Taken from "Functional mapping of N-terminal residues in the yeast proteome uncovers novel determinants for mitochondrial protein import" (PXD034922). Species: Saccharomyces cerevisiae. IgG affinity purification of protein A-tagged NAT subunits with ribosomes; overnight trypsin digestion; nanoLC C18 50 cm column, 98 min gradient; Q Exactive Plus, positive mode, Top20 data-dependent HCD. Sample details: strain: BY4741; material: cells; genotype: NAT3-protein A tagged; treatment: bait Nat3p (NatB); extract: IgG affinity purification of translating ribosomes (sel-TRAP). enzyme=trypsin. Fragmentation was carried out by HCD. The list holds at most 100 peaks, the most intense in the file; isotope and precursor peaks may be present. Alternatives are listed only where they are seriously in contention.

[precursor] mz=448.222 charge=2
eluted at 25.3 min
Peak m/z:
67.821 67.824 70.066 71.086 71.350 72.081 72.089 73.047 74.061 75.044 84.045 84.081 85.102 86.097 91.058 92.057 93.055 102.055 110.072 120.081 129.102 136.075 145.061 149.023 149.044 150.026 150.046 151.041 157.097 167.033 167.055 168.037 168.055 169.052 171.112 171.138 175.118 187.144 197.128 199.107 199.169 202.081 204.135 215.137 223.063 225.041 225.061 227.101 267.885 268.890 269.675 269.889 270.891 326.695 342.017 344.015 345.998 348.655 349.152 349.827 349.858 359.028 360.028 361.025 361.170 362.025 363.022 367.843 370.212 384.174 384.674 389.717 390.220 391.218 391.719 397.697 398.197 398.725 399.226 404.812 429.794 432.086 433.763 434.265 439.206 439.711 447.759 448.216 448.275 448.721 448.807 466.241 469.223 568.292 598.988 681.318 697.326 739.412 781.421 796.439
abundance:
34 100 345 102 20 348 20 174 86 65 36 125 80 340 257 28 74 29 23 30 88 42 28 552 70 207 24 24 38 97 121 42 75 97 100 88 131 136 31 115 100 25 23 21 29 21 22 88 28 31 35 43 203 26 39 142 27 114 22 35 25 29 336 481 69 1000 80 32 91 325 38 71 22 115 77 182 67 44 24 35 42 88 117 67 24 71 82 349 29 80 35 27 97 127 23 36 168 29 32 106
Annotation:
  72.08 Imm-V
  70.07 Imm-P
  397.70 y(6)++
  697.33 y(5)
  175.12 y(1)
  568.29 y(4)
  199.11 b(2)
  171.11 a(2)
  469.22 y(3)
  74.06 a(1)
  439.71 prec-NH3++
  398.20 y(6)++ isotope
  136.08 Imm-Y
  84.05 Imm-E-H2O
  102.06 Imm-E
Assignment: TPEVYMR
Confidence: 0.99
Modified residues: none | Monoisotopic mass: 894.4269 Da | Protein: SWI/SNF complex subunit SWI3 (SWI3, P32591) | Protein positions: 339-345 | Species: Saccharomyces cerevisiae | Neutral mass: 894.429 Da | Residues the ladder does not order: Y5-M6